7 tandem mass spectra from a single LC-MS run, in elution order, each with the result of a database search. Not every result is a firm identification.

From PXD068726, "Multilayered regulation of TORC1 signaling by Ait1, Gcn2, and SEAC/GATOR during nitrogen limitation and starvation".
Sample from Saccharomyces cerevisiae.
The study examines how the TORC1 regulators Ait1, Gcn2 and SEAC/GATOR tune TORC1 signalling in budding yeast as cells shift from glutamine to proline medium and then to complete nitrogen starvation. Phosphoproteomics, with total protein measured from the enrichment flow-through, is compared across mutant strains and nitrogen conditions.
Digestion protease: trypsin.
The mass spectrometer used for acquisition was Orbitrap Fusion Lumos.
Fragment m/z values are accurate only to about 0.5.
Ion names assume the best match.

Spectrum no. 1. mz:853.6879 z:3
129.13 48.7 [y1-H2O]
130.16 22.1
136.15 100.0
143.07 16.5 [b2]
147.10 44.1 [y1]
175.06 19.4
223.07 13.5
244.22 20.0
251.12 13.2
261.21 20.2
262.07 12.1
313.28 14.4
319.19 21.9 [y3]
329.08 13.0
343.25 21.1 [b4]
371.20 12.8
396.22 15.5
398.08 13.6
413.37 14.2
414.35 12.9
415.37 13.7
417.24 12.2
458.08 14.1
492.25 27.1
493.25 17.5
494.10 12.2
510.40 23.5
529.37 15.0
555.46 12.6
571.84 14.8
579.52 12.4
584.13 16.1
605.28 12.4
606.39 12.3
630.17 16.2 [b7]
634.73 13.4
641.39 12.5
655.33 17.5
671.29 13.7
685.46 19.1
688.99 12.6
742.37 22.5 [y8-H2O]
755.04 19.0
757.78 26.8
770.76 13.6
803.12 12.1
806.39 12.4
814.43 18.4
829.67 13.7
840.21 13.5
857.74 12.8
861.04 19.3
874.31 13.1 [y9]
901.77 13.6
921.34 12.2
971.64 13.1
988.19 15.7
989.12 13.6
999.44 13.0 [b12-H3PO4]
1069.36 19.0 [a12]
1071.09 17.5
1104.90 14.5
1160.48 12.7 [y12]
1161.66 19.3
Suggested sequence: AAEAGETGAATS[Phospho]ATEGDNNNNAAAGDK isolated at M+1
Estimated confidence: 35%
Also possible: AAEAGETGAATSAT[Phospho]EGDNNNNAAAGDK isolated at M+1 [25%]; AAEAGETGAAT[Phospho]SATEGDNNNNAAAGDK isolated at M+1 [20%]; AAEAGET[Phospho]GAATSATEGDNNNNAAAGDK isolated at M+1 [10%]
Protein: ATP-dependent RNA helicase SUB2 (SUB2, A6ZXP4)

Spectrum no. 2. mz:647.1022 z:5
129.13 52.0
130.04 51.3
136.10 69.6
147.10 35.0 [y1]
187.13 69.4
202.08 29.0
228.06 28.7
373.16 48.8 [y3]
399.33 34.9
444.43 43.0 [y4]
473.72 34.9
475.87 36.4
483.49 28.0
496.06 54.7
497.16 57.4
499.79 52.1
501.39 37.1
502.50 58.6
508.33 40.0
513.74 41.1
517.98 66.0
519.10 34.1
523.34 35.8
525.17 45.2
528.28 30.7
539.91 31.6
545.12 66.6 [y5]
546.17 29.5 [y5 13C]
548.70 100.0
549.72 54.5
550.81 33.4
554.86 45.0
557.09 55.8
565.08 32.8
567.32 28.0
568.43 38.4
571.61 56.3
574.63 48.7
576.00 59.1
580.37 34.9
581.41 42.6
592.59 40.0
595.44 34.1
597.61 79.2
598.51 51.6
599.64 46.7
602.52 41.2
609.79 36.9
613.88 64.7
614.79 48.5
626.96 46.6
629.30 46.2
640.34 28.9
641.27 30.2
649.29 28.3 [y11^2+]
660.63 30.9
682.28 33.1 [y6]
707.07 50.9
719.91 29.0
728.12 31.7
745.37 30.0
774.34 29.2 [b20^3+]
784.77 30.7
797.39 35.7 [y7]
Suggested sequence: NNSNRPHLAKGESY[Phospho]QSAEQEIDHTAPEK isolated at M+1
Estimated confidence: 30%
Also possible: NNSNRPHLAKGESYQS[Phospho]AEQEIDHTAPEK isolated at M+1 [30%]; NNSNRPHLAKGES[Phospho]YQSAEQEIDHTAPEK isolated at M+1 [15%]; NNS[Phospho]NRPHLAKGESYQSAEQEIDHTAPEK isolated at M+1 [15%]
Protein: Uncharacterized protein YLR257W (YLR257W, Q06146)

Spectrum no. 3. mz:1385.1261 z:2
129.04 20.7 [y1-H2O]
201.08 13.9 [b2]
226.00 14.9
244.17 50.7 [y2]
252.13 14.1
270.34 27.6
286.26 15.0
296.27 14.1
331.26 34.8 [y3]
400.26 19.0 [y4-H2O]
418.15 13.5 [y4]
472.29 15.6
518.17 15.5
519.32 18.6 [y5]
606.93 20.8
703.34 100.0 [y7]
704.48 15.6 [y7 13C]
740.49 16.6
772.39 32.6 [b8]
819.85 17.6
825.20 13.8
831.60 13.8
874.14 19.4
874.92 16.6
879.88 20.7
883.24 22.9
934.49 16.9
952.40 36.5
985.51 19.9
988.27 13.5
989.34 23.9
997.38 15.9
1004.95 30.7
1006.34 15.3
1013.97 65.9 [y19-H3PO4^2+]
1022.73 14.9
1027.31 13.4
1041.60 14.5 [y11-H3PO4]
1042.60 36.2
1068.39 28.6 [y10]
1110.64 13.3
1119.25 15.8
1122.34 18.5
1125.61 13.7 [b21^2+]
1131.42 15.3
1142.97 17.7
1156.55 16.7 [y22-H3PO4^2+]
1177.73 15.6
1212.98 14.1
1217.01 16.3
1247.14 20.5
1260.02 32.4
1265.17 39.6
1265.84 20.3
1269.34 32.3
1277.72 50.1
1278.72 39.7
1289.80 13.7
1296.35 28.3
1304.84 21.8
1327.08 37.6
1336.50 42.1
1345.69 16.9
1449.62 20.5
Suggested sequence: ISSASTPQTSQGRFT[Phospho]APTS[Phospho]PSTSSPK isolated at M+1
Estimated confidence: 20%
Also possible: ISSASTPQTS[Phospho]QGRFTAPTS[Phospho]PSTSSPK isolated at M+1 [15%]; ISSAST[Phospho]PQTSQGRFTAPTS[Phospho]PSTSSPK isolated at M+1 [10%]; ISSASTPQT[Phospho]SQGRFTAPTS[Phospho]PSTSSPK isolated at M+1 [5%]; other [50%]

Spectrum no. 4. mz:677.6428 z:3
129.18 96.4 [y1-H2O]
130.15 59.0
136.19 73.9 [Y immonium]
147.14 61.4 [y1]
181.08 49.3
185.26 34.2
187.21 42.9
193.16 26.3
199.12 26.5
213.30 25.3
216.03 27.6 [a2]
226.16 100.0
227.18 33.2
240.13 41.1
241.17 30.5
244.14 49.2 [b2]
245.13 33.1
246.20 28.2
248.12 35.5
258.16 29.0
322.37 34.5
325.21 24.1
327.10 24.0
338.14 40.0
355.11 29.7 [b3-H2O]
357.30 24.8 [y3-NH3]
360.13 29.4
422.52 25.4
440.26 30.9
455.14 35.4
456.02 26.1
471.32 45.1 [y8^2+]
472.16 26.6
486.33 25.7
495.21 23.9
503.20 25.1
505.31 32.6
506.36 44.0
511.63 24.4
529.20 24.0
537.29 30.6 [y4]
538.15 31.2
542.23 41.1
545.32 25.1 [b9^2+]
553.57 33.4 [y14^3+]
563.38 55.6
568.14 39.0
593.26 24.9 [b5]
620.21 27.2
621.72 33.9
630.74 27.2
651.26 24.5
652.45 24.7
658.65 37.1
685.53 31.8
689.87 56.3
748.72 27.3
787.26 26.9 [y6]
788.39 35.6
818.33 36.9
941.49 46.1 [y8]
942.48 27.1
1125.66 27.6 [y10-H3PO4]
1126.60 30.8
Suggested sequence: ENEYGTLDS[Phospho]PGHLYQVK isolated at M+1
Estimated confidence: 98%
Also possible: none
Protein: Serine palmitoyltransferase 2 (LCB2, P40970)

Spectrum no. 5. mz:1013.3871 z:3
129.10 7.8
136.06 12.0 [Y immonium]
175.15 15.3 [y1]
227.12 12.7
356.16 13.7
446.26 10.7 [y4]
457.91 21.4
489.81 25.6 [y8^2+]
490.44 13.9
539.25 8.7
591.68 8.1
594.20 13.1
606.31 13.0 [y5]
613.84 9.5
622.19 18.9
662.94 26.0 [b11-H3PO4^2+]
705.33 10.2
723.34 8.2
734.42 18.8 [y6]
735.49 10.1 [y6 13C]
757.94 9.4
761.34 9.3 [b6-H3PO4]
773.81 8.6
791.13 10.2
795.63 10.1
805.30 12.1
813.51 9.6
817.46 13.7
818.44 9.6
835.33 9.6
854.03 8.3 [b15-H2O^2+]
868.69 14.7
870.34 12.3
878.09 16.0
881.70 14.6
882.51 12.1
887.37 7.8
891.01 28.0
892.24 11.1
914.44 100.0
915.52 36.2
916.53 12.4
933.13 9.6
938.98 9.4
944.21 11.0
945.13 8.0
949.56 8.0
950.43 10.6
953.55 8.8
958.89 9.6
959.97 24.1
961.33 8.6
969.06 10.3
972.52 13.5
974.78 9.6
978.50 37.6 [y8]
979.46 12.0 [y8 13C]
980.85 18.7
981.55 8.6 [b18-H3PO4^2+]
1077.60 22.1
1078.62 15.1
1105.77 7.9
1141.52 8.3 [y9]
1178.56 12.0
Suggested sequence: S[Phospho]DEEHT[Phospho]FETADAGSSATYPM[Oxidation]QC[Carbamidomethyl]SALR isolated at M+1
Estimated confidence: 25%
Also possible: S[Phospho]DEEHTFETADAGSSAT[Phospho]YPM[Oxidation]QC[Carbamidomethyl]SALR isolated at M+1 [15%]; S[Phospho]DEEHTFETADAGSS[Phospho]ATYPM[Oxidation]QC[Carbamidomethyl]SALR isolated at M+1 [15%]; S[Phospho]DEEHTFETADAGS[Phospho]SATYPM[Oxidation]QC[Carbamidomethyl]SALR isolated at M+1 [15%]; other [30%]

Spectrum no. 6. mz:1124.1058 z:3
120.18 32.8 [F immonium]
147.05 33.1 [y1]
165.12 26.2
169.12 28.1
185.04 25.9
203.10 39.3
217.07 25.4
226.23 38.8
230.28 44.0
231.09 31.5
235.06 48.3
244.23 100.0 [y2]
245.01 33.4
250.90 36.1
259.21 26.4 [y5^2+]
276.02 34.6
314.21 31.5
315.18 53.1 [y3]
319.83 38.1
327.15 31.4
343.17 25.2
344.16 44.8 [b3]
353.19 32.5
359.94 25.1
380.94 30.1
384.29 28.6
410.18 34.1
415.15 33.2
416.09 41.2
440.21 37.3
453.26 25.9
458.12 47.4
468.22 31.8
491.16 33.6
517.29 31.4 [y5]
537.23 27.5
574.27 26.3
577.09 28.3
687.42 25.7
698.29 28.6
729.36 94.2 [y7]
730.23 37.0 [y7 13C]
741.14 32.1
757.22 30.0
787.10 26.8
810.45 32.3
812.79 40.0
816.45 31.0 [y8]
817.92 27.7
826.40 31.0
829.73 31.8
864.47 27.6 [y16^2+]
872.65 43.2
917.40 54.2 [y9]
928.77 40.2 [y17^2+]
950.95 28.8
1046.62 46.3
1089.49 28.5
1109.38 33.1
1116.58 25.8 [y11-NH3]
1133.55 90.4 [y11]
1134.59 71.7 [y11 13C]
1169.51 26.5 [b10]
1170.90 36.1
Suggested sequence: NN[Deamidated]NINSNS[Phospho]DDDDDEFGDFQSETSPDTTAPK
Estimated confidence: 40%
Also possible: N[Deamidated]NNINSNS[Phospho]DDDDDEFGDFQSETSPDTTAPK [35%]; NNN[Deamidated]INSNS[Phospho]DDDDDEFGDFQSETSPDTTAPK [10%]
Protein: Epsin-5 (ENT5, Q03769)

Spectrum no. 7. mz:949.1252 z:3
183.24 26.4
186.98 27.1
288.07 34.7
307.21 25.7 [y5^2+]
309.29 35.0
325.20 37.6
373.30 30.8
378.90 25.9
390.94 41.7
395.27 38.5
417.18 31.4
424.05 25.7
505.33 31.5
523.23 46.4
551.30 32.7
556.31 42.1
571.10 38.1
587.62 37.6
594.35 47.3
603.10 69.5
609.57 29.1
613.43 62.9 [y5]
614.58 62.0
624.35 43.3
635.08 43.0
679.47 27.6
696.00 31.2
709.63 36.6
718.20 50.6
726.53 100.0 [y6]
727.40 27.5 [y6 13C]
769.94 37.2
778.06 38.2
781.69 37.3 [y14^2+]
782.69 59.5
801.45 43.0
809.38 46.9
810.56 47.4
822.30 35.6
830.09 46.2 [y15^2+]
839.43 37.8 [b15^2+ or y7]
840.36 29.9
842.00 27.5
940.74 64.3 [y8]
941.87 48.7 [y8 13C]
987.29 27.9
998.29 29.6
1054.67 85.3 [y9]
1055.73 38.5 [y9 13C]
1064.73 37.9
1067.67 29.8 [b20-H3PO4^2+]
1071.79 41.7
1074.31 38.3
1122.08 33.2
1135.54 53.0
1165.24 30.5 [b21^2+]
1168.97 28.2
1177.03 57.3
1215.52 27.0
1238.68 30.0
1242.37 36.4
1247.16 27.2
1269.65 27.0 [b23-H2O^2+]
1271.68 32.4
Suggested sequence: S[Phospho]EDGNNDRMSPLPSPLNTILPINNR isolated at M+1
Estimated confidence: 75%
Also possible: SEDGNNDRMS[Phospho]PLPSPLNTILPINNR isolated at M+1 [10%]; other [15%]
Protein: Spindle pole body component SPC42 (SPC42, P36094)